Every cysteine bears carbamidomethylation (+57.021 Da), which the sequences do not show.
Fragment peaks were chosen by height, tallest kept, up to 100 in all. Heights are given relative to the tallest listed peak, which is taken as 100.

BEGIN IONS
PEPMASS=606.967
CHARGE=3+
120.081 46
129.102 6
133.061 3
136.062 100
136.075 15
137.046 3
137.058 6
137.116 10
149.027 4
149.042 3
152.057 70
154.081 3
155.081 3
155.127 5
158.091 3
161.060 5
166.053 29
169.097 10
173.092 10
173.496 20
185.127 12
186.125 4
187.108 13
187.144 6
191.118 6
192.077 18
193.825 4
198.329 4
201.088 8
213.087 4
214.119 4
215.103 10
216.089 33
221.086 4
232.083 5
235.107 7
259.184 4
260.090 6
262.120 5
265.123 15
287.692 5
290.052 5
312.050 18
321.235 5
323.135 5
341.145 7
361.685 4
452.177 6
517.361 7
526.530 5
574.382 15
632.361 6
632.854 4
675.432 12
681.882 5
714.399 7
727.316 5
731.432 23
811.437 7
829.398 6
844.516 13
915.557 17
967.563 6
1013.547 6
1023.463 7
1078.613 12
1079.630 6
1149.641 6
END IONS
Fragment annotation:
| m/z | ion |
|---|---|
| 185.127 | y1 |
| 321.235 | y2 |
| 829.398 | y6 |
| 1013.547 | y8 |
| 215.103 | b2 |
| 731.432 | y6-H3PO4 |
| 844.516 | y7-H3PO4 |
| 915.557 | y8-H3PO4 |
| 1078.613 | y9-H3PO4 |
| 1149.641 | y10-H3PO4 |
| 632.361 | y11-H3PO4++ |
| 681.882 | y12-H3PO4++ |
| 811.437 | y15-H3PO4++ |
| 341.145 | b4-H2O |
| 187.108 | a2 |
| 260.090 | int DGS |
| 136.075 | Imm-Y |
| 632.854 | y11-H3PO4++ iso1 |
| 1079.630 | y9-H3PO4 iso1 |
Candidates:
#1 VDGSVNAYAINVS(+79.97)QK(+8.01)R(+10.01) | 99%
PTMs: phosphorylation on S13, a heavy SILAC label on K15 and a heavy SILAC label on R16
Measured neutral mass: 1817.879 Da
Order not fixed by the main ion series: V1-D2, G3-Y8, A9-I10, N11-Q14

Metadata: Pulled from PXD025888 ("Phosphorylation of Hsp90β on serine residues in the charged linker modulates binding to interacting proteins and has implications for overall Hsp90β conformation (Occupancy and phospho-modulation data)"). The material is from Homo sapiens. Measured on Orbitrap Fusion.